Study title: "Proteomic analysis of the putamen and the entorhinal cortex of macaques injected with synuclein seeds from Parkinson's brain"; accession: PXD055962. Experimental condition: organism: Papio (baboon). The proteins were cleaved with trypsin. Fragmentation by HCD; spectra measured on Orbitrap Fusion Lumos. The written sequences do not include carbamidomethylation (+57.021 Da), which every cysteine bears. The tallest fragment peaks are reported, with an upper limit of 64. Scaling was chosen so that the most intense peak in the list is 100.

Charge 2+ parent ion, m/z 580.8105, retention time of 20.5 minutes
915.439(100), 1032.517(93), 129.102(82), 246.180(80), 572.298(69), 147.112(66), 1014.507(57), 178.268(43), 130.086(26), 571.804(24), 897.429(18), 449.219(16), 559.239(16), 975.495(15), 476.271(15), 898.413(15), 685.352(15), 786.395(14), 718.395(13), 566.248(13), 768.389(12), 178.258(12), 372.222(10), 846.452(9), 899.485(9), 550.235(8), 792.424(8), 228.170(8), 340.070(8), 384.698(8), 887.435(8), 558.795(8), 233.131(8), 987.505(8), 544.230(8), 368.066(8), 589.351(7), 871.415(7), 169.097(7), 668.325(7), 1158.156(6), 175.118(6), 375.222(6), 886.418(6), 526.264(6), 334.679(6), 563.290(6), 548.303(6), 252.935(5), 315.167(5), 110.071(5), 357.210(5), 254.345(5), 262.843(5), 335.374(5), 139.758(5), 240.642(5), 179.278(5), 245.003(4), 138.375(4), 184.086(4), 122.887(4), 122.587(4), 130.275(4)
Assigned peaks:
147.112 → y1 +K
246.180 → y2 +V
375.222 → y3 +E
476.271 → y4 +T
589.351 → y5 +L
718.395 → y6 +E
846.452 → y7 +Q
975.495 → y8 +E
1032.517 → y9 +G
315.167 → b3 +KGE
685.352 → b6 +QEL
786.395 → b7 +T
915.439 → b8 +E
1014.507 → b9 +V
129.102 → y1-H2O
130.086 → y1-NH3
228.170 → y2-H2O
357.210 → y3-H2O
169.097 → b2-NH3
668.325 → b6-NH3
768.389 → b7-H2O
384.698 → b7-H2O++
897.429 → b8-H2O
898.413 → b8-NH3
449.219 → b8-H2O++
571.804 → precursor-H2O++
572.298 → precursor-NH3++
Best hit: KGEQELTEVK
How sure: 0.99
Modifications: none
Monoisotopic mass: 1159.6085 Da
Matched intensity: 73%
Bonds covered: 9 of 9
From protein: Amino acid transporter (SLC1A4, A0A096P070)
Precursor neutral mass: 1159.606 Da